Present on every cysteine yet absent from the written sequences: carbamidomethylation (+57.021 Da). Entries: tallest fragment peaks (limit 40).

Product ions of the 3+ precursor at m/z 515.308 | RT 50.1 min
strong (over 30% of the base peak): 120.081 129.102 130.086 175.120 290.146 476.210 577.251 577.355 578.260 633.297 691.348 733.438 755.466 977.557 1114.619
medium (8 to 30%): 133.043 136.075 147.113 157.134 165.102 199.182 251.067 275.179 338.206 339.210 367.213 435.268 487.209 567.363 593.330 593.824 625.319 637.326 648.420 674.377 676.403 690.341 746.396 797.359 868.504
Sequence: (pyro)-QVRPIVGPFHAVLK (confidence 99%)
Mods: cyclisation to pyroglutamate on the N-terminus
Matched intensity: 35%
Bonds covered: 8 of 13
Source protein: Fibulin-1 (FBLN1, P23142)
Position in protein: 662-675
Organism: Homo sapiens
Peak identities: 147.11 [y1], 567.36 [y5], 868.50 [y8], 367.21 [b3], 577.36 [b5], 733.44 [b7], 977.56 [b9], 1114.62 [b10], 593.33 [b11++], 129.10 [y1-H2O], 130.09 [y1-NH3], 339.21 [a3], 120.08 [imm(F)]

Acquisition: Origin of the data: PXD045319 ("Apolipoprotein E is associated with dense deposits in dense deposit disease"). The specimen is from Homo sapiens. Experimental condition: material: laser-microdissected glomeruli (FFPE kidney biopsy). Digestion: trypsin.